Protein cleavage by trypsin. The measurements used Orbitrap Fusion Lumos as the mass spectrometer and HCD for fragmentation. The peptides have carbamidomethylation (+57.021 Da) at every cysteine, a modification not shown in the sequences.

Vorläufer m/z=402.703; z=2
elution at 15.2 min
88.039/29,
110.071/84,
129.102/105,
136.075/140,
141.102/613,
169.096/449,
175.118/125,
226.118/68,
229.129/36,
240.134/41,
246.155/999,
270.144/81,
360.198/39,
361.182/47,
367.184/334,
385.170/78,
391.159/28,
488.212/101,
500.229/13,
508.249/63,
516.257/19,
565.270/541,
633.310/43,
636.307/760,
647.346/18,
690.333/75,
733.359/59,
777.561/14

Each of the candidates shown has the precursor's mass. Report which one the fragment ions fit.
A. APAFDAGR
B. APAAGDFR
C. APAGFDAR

Result: C, APAGFDAR.

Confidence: very strong, 99%
Fragment matches:
246.155	y2
636.307	y6
141.102	a2
565.270	y5
169.096	b2
367.184	y7^2
175.118	y1
488.212	PAGFD internal
226.118	PAG internal
508.249	y4
733.359	y7
361.182	y3
240.134	b3
229.129	y2-NH3
88.039	immonium D
391.159	AGFD internal